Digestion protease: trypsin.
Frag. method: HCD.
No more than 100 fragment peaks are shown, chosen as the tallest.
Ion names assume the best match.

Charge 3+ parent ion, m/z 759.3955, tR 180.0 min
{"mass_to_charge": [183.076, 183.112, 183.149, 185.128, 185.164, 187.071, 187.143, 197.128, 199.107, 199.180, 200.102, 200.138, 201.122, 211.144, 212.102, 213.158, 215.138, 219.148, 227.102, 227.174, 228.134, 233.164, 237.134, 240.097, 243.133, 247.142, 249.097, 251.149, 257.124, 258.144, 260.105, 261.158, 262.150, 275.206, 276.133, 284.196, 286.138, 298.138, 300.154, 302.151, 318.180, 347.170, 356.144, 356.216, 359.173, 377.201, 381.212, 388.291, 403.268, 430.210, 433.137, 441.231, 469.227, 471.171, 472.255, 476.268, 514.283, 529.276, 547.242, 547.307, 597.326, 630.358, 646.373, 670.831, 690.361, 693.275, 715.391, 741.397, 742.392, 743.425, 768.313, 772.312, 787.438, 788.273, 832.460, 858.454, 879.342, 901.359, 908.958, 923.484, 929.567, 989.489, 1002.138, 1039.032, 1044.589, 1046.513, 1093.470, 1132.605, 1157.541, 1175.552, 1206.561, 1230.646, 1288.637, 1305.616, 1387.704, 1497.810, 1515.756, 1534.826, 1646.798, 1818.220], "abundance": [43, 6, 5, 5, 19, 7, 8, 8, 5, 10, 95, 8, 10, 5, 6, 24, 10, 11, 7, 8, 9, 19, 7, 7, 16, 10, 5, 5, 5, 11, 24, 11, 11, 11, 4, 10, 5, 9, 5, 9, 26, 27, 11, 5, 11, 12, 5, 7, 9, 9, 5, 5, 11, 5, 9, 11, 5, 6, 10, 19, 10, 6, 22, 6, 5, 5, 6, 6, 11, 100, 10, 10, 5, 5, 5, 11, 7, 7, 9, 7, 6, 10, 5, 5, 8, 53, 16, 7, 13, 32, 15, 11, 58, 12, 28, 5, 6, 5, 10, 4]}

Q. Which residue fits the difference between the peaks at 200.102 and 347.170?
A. The spacing of 147.068 matches phenylalanine (F), whose residue mass is 147.068.

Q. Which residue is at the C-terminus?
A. Lysine, symbol K.

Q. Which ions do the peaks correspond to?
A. y(2) +KK at 275.206, y(3) +I at 388.291, y(5) +EE at 646.373, y(6) +P at 743.425, y(7) +D at 858.454, y(8) +M at 989.489, y(9) +G at 1046.513, y(10) +E at 1175.552, y(11) +L at 1288.637, y(12) +V at 1387.704, y(13) +Q at 1515.756, y(14) +M at 1646.798, y(16)++ +GI at 908.958, y(18)++ +FI at 1039.032, b(2) +AQ at 200.102, b(3) +F at 347.170, b(6) +IGI at 630.358, b(11) at 1230.646, y(10)-H2O at 1157.541, b(2)-NH3 at 183.076, internal VL-CO at 185.164, internal EG at 187.071, internal PE-CO at 199.107, internal QV-CO at 200.138, internal VL at 213.158, internal LE-CO at 215.138, internal PE at 227.102, internal QV at 228.134, internal FI-CO at 233.164, internal LE at 243.133, internal MQ at 260.105, internal FI at 261.158, internal QF at 276.133, internal IGI at 284.196, internal LEG at 300.154, internal GIM at 302.151, internal FIG at 318.180, internal PEE at 356.144, internal MQV at 359.173, internal GIMQ at 430.210, internal EGMD at 433.137, internal PEEI at 469.227, internal DPEE at 471.171, internal IMQV at 472.255

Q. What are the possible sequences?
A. AQFIGIMQVLEGMDPEEIKK (99%)

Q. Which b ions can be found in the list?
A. b2, b3, b6 and b11.

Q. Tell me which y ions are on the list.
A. y2, y3, y5, y6, y7, y8, y9, y10, y11, y12, y13, y14, y16 and y18.

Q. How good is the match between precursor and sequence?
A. The mass error is +2.4 ppm, as the calculated m/z is 759.3937.

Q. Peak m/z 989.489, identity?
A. m/z 989.489 is due to y(8), that is, the last 8 residues (MDPEEIKK), charge 1+.